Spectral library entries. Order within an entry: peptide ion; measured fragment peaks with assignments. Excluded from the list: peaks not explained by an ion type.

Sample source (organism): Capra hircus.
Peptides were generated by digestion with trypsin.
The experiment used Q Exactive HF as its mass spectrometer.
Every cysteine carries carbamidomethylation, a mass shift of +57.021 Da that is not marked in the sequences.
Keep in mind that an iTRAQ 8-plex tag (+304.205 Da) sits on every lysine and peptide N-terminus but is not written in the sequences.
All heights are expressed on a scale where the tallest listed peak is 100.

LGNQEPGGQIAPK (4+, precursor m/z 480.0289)
101.071 33 imm. Q
102.055 32 imm. E
155.082 26 internal PG
172.072 14 internal GN
186.088 10 internal GQ
212.103 26 internal PGG
243.109 15 internal NQ
274.687 62 y(2)++
305.208 39 tag ion
340.162 79 internal PGGQ
390.300 9 a(1)
418.293 69 b(1)
451.314 63 y(1)
475.315 33 b(2)
548.369 100 y(2)
589.357 36 b(3)
619.404 12 y(3)
689.422 10 a(4)
717.415 32 b(4)
818.466 10 a(5)
829.432 11 b(5)-NH3
846.458 49 b(5)
Estimated confidence: high, 99%

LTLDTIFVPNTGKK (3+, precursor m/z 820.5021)
305.210 50 tag ion
418.292 81 b(1)
451.313 93 y(1)
501.331 19 b(2)-H2O
626.894 34 y(6)++
747.452 72 b(4)
830.488 54 b(5)-H2O
848.499 100 b(5)
943.578 18 b(6)-H2O
961.581 58 b(6)
1108.655 34 b(7)
1252.772 55 y(6)
Estimated confidence: high, 99%

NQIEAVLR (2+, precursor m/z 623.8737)
101.071 13 imm. Q
158.092 10 y(1)-NH3
171.113 18 internal AV
175.119 72 y(1)
271.178 14 y(2)-NH3
419.249 27 b(1)
458.308 32 y(4)
547.307 29 b(2)
587.355 14 y(5)
615.365 10 precursor-NH3++
660.398 11 b(3)
700.440 18 y(6)
789.437 20 b(4)
828.490 16 y(7)
860.472 24 b(5)
942.536 100 b(6)-NH3
Estimated confidence: high, 99%

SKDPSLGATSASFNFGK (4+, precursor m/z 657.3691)
305.208 12 tag ion
451.314 22 y(1)
470.285 100 b(3)++
508.335 77 y(2)
553.319 15 b(5)-H2O++
562.328 29 b(5)++
618.870 14 b(6)++
647.379 55 b(7)++
655.404 22 y(3)
682.900 30 b(8)++
724.420 17 b(9)-H2O++
733.422 16 b(9)++
752.425 12 y(4)-NH3
767.933 26 b(10)-H2O++
776.941 12 b(10)++
803.453 10 b(11)-H2O++
846.965 27 b(12)-H2O++
855.971 8 b(12)++
939.563 35 b(3)
Estimated confidence: high, 99%

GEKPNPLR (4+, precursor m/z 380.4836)
102.055 44 imm. E
175.119 69 y(1)
298.680 14 y(5)++
305.210 40 tag ion
362.230 80 b(1)
368.230 27 y(3)-NH3
385.256 100 y(3)
462.289 24 b(3)++
463.276 22 a(2)
482.272 13 y(4)-NH3
491.275 34 b(2)
499.298 37 y(4)
596.351 61 y(5)
Estimated confidence: high, 99%